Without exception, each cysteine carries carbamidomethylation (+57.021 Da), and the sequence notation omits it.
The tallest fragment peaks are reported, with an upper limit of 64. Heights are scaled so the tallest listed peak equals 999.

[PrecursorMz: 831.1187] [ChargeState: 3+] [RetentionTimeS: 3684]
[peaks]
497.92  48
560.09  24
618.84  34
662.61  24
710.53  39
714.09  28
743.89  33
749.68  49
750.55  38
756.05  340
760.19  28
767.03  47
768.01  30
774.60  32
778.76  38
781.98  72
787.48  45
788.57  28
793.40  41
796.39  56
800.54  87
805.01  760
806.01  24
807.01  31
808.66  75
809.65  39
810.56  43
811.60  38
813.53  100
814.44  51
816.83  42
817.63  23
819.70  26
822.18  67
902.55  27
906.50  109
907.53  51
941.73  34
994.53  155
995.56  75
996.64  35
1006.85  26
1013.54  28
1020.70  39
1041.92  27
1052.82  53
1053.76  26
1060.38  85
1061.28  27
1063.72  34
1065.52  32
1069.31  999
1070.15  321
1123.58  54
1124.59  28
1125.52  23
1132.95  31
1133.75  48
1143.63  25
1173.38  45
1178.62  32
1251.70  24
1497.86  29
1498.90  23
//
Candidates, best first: {"ILKPGTTESGALSLEPSHIGDLQK": 0.99}
Calculated mass: 2490.3330 Da | Mass error: +0.5 ppm | Share of listed intensity explained: 38% | Bond coverage: 7 of 23 | Protein: Nuclear FMR1 interacting protein 2 (Nufip2, D3ZC82) | Taxon: Rattus norvegicus | Precursor neutral mass: 2490.334 Da | Order not fixed by the main ion series: G5-T6, T7-L14, P16-S17, H18-K24
Fragment annotation: 810.56 -> y7+ | 994.53 -> y9+ | 1123.58 -> y10+ | 941.73 -> y18++ | 1020.70 -> y20++ | 1069.31 -> y21++ | 756.05 -> y22+++ | 1497.86 -> b15+ | 1060.38 -> y21-H2O++ or y21-NH3++ | 995.56 -> y9+ M+1 | 1124.59 -> y10+ M+1 | 1498.90 -> b15+ M+1

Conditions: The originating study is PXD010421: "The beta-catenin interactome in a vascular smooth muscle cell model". Taxonomy: Rattus norvegicus. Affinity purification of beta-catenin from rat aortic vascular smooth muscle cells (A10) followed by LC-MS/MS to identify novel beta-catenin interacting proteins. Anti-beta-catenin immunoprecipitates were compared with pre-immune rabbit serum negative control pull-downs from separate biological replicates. The sample: strain: A10 (ATCC CRL-1476); material: aortic vascular smooth muscle cells; medium: high glucose DMEM with 10% fetal bovine serum; treatment: rabbit serum control pull-down; extract: immunoprecipitate eluate. The peptides result from digestion with trypsin. Fragment spectra were generated by CID and measured on LTQ Orbitrap Elite. Fragment tolerance: 0.5 m/z.